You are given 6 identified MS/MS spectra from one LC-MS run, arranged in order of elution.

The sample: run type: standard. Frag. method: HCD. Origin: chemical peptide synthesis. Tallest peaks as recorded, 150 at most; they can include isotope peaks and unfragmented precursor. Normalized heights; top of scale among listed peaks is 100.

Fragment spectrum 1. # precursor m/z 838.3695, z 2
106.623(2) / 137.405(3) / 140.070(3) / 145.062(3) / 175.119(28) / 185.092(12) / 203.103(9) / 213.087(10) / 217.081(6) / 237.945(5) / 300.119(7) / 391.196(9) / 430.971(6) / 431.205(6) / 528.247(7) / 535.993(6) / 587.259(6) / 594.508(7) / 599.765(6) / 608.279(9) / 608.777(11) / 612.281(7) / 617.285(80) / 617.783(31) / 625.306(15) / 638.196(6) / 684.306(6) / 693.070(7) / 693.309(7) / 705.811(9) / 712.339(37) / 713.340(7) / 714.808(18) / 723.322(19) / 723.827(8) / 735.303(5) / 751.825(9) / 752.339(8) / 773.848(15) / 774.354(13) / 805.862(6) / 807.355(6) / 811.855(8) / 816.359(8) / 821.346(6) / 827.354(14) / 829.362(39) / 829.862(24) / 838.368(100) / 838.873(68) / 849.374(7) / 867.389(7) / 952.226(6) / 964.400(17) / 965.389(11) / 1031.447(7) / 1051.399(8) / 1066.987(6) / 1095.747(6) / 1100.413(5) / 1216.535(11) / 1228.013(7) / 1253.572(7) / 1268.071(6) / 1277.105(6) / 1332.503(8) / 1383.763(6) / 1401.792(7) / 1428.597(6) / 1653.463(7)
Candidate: ETPDSYRDSPHSER
Probability: 99%
Could also be: nothing close
Bonds covered: 9 of 13
Annotation: 175.119 = y1, 185.092 = internal-SP, 203.103 = a2, 213.087 = b2-H2O, 217.081 = internal-SE, 300.119 = internal-PDS, 391.196 = y3, 528.247 = y4, 608.279 = y5-NH3, 608.777 = y10-NH3 2+, 617.285 = y10 2+, 617.783 = y10 2+ 13C, 625.306 = y5, 712.339 = y6, 713.340 = y6 13C, 714.808 = y12-NH3 2+, 723.322 = y12 2+, 723.827 = y12 2+ 13C, 773.848 = y13 2+, 774.354 = y13 2+ 13C, 829.362 = precursor-H2O 2+, 829.862 = precursor-H2O 2+ 13C, 838.368 = precursor 2+, 838.873 = precursor 2+ 13C, 849.374 = b7, 964.400 = b8, 1216.535 = y10-NH3

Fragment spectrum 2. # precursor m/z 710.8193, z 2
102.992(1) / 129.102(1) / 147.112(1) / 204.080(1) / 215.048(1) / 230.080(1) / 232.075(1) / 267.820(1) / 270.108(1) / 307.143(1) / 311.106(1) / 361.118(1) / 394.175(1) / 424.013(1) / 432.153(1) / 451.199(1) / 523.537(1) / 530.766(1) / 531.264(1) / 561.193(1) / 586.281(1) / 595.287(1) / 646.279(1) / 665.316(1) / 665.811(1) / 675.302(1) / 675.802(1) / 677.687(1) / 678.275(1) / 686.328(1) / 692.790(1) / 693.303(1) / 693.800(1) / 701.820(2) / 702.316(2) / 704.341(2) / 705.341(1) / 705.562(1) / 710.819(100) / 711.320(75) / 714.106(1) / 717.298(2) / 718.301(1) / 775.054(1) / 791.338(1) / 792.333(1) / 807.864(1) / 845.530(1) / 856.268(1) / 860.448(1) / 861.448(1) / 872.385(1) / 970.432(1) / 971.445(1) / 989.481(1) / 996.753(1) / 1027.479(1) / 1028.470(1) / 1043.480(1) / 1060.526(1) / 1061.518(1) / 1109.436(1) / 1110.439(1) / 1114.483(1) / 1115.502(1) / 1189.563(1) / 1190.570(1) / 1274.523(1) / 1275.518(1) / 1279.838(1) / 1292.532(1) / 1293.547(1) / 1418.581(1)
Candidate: AC[Carbamidomethyl]EAERPGVGSC[Carbamidomethyl]K
Probability: 99%
Could also be: nothing close
Bonds covered: 10 of 12
Annotation: 129.102 = y1-H2O, 147.112 = y1, 204.080 = a2, 232.075 = b2, 307.143 = y2, 361.118 = b3, 394.175 = y3, 432.153 = b4, 451.199 = y4, 530.766 = y10 2+, 531.264 = y10 2+ 13C, 561.193 = b5, 586.281 = y11-H2O 2+, 595.287 = y11 2+, 675.302 = y12 2+, 675.802 = y12 2+ 13C, 686.328 = y7-H2O, 701.820 = precursor-H2O 2+, 702.316 = precursor-NH3 2+, 704.341 = y7, 705.341 = y7 13C, 710.819 = precursor 2+, 711.320 = precursor 2+ 13C, 717.298 = b6, 718.301 = b6 13C, 860.448 = y8, 861.448 = y8 13C, 970.432 = b9, 989.481 = y9, 1027.479 = b10, 1043.480 = y10-NH3, 1060.526 = y10, 1114.483 = b11, 1189.563 = y11, 1190.570 = y11 13C, 1274.523 = b12, 1275.518 = b12 13C

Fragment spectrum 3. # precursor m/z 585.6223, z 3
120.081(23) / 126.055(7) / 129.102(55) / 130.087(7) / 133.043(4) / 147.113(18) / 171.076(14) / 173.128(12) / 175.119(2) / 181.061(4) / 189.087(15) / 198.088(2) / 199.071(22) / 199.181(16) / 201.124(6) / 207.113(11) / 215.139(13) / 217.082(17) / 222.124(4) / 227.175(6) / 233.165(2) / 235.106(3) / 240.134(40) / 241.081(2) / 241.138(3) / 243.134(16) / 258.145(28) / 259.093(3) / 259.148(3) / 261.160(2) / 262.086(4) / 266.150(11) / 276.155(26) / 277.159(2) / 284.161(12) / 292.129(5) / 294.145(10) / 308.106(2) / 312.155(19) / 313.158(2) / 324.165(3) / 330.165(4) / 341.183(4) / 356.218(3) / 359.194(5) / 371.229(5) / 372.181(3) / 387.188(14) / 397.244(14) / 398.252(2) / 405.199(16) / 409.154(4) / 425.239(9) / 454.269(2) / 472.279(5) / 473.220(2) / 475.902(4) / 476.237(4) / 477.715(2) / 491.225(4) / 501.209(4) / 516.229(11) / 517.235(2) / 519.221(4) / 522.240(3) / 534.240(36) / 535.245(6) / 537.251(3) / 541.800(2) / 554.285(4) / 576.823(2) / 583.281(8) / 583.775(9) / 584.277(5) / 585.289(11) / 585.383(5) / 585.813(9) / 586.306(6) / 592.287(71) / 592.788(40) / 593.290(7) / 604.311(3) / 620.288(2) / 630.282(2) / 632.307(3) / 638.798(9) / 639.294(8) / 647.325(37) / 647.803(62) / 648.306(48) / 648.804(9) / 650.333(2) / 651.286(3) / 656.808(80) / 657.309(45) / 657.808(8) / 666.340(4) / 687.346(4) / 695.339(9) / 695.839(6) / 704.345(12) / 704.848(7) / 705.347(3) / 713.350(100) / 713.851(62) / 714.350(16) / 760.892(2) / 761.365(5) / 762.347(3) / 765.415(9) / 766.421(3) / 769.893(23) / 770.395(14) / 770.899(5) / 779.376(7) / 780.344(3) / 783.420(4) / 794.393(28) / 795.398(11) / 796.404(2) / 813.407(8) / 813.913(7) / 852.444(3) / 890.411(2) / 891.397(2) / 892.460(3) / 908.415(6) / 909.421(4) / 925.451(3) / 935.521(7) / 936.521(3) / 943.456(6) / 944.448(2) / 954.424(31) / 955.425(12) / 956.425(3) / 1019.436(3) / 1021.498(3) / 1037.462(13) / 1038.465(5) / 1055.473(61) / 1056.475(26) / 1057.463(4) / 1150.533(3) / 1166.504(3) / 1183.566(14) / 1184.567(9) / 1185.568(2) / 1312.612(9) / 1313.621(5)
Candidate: ESIIEKTC[Carbamidomethyl]FLEEEK
Probability: 99%
Could also be: nothing close
Bonds covered: 13 of 13
Annotation: 120.081 = imm F, 129.102 = y1-H2O, 130.087 = y1-NH3, 133.043 = imm C(cam), 147.113 = y1, 173.128 = internal-SI-CO, 189.087 = a2, 199.071 = b2-H2O, 199.181 = internal-II-CO, 201.124 = internal-SI, 215.139 = internal-IE-CO, 217.082 = b2, 227.175 = internal-II, 233.165 = internal-FL-CO, 241.081 = internal-EE-H2O, 243.134 = internal-IE, 258.145 = y2-H2O, 259.093 = internal-EE, 259.148 = y2-H2O 13C, 261.160 = internal-FL, 262.086 = internal-TC[Carbamidomethyl], 276.155 = y2, 277.159 = y2 13C, 308.106 = internal-C[Carbamidomethyl]F, 312.155 = b3-H2O, 313.158 = b3-H2O 13C, 324.165 = y5 2+, 330.165 = b3, 341.183 = internal-EKT-H2O, 356.218 = internal-IIE, 359.194 = internal-EKT, 371.229 = internal-IEK, 387.188 = y3-H2O, 405.199 = y3, 409.154 = internal-TC[Carbamidomethyl]F, 425.239 = b4-H2O, 472.279 = internal-IEKT, 475.902 = y11 3+, 476.237 = y11 3+ 13C, 477.715 = y7 2+, 516.229 = y4-H2O, 517.235 = y4-H2O 13C, 519.221 = internal-EKTC[Carbamidomethyl], 522.240 = internal-TC[Carbamidomethyl]FL, 534.240 = y4, 535.245 = y4 13C, 537.251 = internal-KTC[Carbamidomethyl]F, 554.285 = b5-H2O, 583.281 = y9-H2O 2+, 583.775 = y9-NH3 2+, 584.277 = y9-NH3 2+ 13C, 592.287 = y9 2+, 592.788 = y9 2+ 13C, 593.290 = y9 2+ 13C2, 647.325 = y5, 647.803 = y10-H2O 2+, 648.306 = y10-H2O 2+ 13C, 648.804 = y10-H2O 2+ 13C2, 656.808 = y10 2+, 657.309 = y10 2+ 13C, 657.808 = y10 2+ 13C2, 704.345 = y11-H2O 2+, 704.848 = y11-H2O 2+ 13C, 705.347 = y11-H2O 2+ 13C2, 713.350 = y11 2+, 713.851 = y11 2+ 13C, 714.350 = y11 2+ 13C2, 760.892 = y12-H2O 2+, 769.893 = y12 2+, 770.395 = y12 2+ 13C, 770.899 = y12 2+ 13C2, 783.420 = b7-H2O, 794.393 = y6, 795.398 = y6 13C, 796.404 = y6 13C2, 813.407 = y13 2+, 813.913 = y13 2+ 13C, 943.456 = b8-H2O, 954.424 = y7, 955.425 = y7 13C, 956.425 = y7 13C2, 1037.462 = y8-H2O, 1038.465 = y8-H2O 13C, 1055.473 = y8, 1056.475 = y8 13C, 1183.566 = y9, 1184.567 = y9 13C, 1185.568 = y9 13C2, 1312.612 = y10, 1313.621 = y10 13C

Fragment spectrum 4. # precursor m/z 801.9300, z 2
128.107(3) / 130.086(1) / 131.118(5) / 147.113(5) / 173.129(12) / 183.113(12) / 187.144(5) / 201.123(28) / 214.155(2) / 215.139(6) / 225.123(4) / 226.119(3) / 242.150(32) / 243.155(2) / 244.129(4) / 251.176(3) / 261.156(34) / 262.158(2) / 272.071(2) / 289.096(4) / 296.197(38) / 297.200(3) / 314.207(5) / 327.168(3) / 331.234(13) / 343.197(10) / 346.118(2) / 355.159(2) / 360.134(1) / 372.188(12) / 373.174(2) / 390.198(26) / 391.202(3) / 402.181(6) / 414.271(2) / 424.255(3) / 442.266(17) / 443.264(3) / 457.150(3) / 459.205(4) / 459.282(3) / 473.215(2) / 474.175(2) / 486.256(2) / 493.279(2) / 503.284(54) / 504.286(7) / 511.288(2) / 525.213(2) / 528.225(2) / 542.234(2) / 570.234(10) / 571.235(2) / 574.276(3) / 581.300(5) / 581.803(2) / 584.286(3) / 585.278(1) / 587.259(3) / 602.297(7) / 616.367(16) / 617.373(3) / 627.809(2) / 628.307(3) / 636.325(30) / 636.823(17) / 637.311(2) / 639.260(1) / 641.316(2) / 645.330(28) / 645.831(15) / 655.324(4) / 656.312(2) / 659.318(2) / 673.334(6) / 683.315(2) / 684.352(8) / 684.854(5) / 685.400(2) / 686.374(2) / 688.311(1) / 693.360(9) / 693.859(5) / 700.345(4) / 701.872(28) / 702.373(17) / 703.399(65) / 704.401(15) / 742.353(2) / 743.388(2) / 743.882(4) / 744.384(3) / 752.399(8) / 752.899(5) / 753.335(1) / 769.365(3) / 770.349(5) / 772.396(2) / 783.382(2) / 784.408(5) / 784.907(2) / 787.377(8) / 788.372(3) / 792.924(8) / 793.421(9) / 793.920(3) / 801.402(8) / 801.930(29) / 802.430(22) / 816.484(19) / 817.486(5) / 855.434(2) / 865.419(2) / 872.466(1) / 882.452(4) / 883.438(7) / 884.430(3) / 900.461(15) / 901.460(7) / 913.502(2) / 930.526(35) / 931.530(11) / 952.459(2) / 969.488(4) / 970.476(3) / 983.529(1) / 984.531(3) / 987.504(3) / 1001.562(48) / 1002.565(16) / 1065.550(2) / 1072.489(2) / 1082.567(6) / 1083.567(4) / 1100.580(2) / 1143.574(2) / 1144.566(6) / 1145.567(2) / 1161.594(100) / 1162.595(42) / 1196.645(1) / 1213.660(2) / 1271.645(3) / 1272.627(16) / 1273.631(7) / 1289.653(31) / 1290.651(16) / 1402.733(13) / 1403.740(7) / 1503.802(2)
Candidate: VTLQC[Carbamidomethyl]ANISILENK
Probability: 99%
Could also be: nothing close
Bonds covered: 13 of 13
Annotation: 130.086 = y1-NH3, 147.113 = y1, 173.129 = a2, 183.113 = b2-H2O, 187.144 = internal-TL-CO, 201.123 = b2, 214.155 = internal-LQ-CO, 215.139 = internal-TL, 242.150 = internal-LQ, 243.155 = internal-LQ 13C, 244.129 = y2-NH3, 261.156 = y2, 262.158 = y2 13C, 289.096 = internal-QC[Carbamidomethyl], 296.197 = b3-H2O, 297.200 = b3-H2O 13C, 314.207 = b3, 343.197 = internal-TLQ, 346.118 = internal-C[Carbamidomethyl]AN, 360.134 = internal-QC[Carbamidomethyl]A, 372.188 = y3-H2O, 373.174 = y3-NH3, 390.198 = y3, 391.202 = y3 13C, 402.181 = internal-LQC[Carbamidomethyl], 414.271 = a4, 424.255 = b4-H2O, 442.266 = b4, 459.205 = internal-C[Carbamidomethyl]ANI, 473.215 = internal-LQC[Carbamidomethyl]A, 474.175 = internal-QC[Carbamidomethyl]AN, 486.256 = y4-NH3, 503.284 = y4, 504.286 = y4 13C, 581.300 = y10 2+, 581.803 = y10 2+ 13C, 584.286 = b5-H2O, 602.297 = b5, 616.367 = y5, 617.373 = y5 13C, 636.325 = y11-H2O 2+, 636.823 = y11-H2O 2+ 13C, 645.330 = y11 2+, 645.831 = y11 2+ 13C, 655.324 = b6-H2O, 656.312 = b6-NH3, 673.334 = b6, 686.374 = y6-NH3, 693.360 = y12-NH3 2+, 693.859 = y12-NH3 2+ 13C, 701.872 = y12 2+, 702.373 = y12 2+ 13C, 703.399 = y6, 704.401 = y6 13C, 743.388 = y13-H2O 2+, 743.882 = y13-NH3 2+, 744.384 = y13-NH3 2+ 13C, 752.399 = y13 2+, 752.899 = y13 2+ 13C, 769.365 = b7-H2O, 770.349 = b7-NH3, 787.377 = b7, 792.924 = precursor-H2O 2+, 793.421 = precursor-NH3 2+, 793.920 = precursor-NH3 2+ 13C, 801.930 = precursor 2+, 802.430 = precursor 2+ 13C, 816.484 = y7, 817.486 = y7 13C, 872.466 = a8, 882.452 = b8-H2O, 883.438 = b8-NH3, 900.461 = b8, 901.460 = b8 13C, 913.502 = y8-NH3, 930.526 = y8, 931.530 = y8 13C, 969.488 = b9-H2O, 984.531 = y9-NH3, 1001.562 = y9, 1002.565 = y9 13C, 1082.567 = b10-H2O, 1083.567 = b10-H2O 13C, 1100.580 = b10, 1143.574 = y10-H2O, 1144.566 = y10-NH3, 1145.567 = y10-NH3 13C, 1161.594 = y10, 1162.595 = y10 13C, 1196.645 = b11-NH3, 1213.660 = b11, 1271.645 = y11-H2O, 1272.627 = y11-NH3, 1273.631 = y11-NH3 13C, 1289.653 = y11, 1290.651 = y11 13C, 1402.733 = y12, 1403.740 = y12 13C

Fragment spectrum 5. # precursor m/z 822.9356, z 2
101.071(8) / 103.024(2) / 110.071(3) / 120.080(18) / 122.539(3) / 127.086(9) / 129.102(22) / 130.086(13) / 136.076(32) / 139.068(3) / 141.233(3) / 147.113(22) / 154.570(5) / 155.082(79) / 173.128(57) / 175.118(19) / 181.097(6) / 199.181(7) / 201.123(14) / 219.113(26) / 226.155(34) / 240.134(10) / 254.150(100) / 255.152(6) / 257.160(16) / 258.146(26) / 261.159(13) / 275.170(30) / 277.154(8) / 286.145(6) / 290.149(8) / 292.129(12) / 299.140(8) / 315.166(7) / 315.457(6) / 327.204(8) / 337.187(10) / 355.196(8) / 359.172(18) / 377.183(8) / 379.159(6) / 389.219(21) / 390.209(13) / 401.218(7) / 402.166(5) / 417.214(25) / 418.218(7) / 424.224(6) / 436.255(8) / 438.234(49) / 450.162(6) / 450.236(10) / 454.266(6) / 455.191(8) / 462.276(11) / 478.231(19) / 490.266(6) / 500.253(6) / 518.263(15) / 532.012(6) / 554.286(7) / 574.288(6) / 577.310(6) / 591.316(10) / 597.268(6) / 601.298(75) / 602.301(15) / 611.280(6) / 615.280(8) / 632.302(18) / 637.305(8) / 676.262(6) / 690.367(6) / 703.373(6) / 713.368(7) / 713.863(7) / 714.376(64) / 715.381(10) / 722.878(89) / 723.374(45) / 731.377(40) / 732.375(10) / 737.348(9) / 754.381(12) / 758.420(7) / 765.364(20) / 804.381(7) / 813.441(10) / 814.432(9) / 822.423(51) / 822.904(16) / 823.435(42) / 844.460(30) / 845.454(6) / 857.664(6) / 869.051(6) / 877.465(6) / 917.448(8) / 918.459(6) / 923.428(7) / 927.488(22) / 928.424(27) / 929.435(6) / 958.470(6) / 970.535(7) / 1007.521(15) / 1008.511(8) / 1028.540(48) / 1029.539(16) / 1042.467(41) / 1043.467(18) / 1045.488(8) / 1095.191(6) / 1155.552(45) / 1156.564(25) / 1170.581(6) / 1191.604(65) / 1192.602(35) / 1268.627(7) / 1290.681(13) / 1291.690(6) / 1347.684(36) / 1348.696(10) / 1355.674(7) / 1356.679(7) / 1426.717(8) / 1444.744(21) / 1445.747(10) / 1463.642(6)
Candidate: SLPGVYTNVIYYQK
Probability: 99%
Could also be: nothing close
Bonds covered: 12 of 13
Annotation: 101.071 = imm Q, 127.086 = internal-PG-CO, 129.102 = y1-H2O, 130.086 = y1-NH3, 136.076 = imm Y, 147.113 = y1, 155.082 = internal-PG, 173.128 = a2, 201.123 = b2, 254.150 = internal-PGV, 255.152 = internal-PGV 13C, 257.160 = y2-H2O, 258.146 = y2-NH3, 275.170 = y2, 277.154 = internal-IY, 292.129 = internal-YQ, 315.166 = internal-TNV, 327.204 = a4, 337.187 = b4-H2O, 355.196 = b4, 379.159 = internal-YTN, 417.214 = internal-PGVY, 418.218 = internal-PGVY 13C, 436.255 = b5-H2O, 438.234 = y3, 454.266 = b5, 455.191 = internal-YYQ, 478.231 = internal-VYTN, 490.266 = internal-NVIY, 518.263 = internal-PGVYT, 601.298 = y4, 602.301 = y4 13C, 632.302 = internal-PGVYTN, 714.376 = y5, 715.381 = y5 13C, 722.878 = y12 2+, 723.374 = y12 2+ 13C, 813.441 = y6, 814.432 = precursor-NH3 2+, 927.488 = y7, 1028.540 = y8, 1029.539 = y8 13C, 1191.604 = y9, 1192.602 = y9 13C, 1290.681 = y10, 1291.690 = y10 13C, 1347.684 = y11, 1348.696 = y11 13C, 1426.717 = y12-H2O, 1444.744 = y12, 1445.747 = y12 13C

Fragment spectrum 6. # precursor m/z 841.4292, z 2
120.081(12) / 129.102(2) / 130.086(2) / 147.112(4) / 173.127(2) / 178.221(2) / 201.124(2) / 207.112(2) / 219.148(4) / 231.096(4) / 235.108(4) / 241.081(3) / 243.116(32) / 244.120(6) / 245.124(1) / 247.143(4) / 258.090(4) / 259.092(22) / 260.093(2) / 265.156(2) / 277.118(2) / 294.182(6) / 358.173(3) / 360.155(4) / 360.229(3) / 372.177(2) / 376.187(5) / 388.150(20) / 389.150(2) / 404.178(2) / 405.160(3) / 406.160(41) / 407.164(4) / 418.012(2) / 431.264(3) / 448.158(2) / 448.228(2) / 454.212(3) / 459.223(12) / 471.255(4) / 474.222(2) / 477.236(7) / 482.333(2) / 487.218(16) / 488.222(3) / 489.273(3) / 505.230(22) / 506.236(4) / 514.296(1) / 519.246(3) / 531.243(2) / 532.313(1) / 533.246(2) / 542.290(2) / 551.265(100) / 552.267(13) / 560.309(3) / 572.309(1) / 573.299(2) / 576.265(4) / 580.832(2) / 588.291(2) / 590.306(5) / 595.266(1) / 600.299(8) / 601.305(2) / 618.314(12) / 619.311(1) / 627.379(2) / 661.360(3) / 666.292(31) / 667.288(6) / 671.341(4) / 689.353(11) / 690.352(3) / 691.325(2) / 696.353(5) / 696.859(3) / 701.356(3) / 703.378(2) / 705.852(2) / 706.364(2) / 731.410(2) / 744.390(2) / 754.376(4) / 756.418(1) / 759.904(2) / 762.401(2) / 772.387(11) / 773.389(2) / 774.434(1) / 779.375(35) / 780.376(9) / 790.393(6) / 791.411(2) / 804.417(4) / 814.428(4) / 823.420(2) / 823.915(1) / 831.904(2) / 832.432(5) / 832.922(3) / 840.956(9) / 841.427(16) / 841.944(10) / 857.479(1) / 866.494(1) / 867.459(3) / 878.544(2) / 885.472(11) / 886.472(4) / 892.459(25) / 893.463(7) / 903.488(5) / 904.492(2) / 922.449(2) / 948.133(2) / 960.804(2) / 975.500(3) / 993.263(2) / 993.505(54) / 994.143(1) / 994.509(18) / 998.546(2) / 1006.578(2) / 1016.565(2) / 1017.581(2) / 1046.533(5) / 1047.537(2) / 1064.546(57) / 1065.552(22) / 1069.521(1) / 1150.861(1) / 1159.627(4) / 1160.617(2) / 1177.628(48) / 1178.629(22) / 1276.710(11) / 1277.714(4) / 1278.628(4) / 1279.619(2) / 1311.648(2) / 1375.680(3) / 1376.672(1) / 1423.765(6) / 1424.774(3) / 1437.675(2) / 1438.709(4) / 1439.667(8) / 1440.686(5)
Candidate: EEFVLATLLDPC[Carbamidomethyl]FK
Probability: 99%
Could also be: nothing close
Bonds covered: 12 of 13
Annotation: 120.081 = imm F, 129.102 = y1-H2O, 130.086 = y1-NH3, 147.112 = y1, 219.148 = internal-FV-CO, 231.096 = a2, 241.081 = b2-H2O, 247.143 = internal-FV, 258.090 = internal-PC[Carbamidomethyl], 259.092 = b2, 260.093 = b2 13C, 277.118 = internal-EF, 294.182 = y2, 360.229 = internal-FVL, 376.187 = internal-EFV, 388.150 = b3-H2O, 389.150 = b3-H2O 13C, 405.160 = internal-PC[Carbamidomethyl]F, 406.160 = b3, 407.164 = b3 13C, 431.264 = internal-FVLA, 454.212 = y3, 477.236 = a4, 487.218 = b4-H2O, 488.222 = b4-H2O 13C, 489.273 = internal-EFVL, 505.230 = b4, 506.236 = b4 13C, 551.265 = y4, 552.267 = y4 13C, 600.299 = b5-H2O, 601.305 = b5-H2O 13C, 618.314 = b5, 661.360 = a6, 666.292 = y5, 671.341 = b6-H2O, 689.353 = b6, 690.352 = b6 13C, 703.378 = y12-H2O 2+, 762.401 = a7, 772.387 = b7-H2O, 773.389 = b7-H2O 13C, 779.375 = y6, 780.376 = y6 13C, 790.393 = b7, 832.432 = precursor-H2O 2+, 832.922 = precursor-NH3 2+, 841.427 = precursor 2+, 885.472 = b8-H2O, 886.472 = b8-H2O 13C, 892.459 = y7, 893.463 = y7 13C, 903.488 = b8, 904.492 = b8 13C, 975.500 = y8-H2O, 993.505 = y8, 994.509 = y8 13C, 1016.565 = b9, 1046.533 = y9-H2O, 1047.537 = y9-H2O 13C, 1064.546 = y9, 1065.552 = y9 13C, 1159.627 = y10-H2O, 1177.628 = y10, 1178.629 = y10 13C, 1423.765 = y12, 1424.774 = y12 13C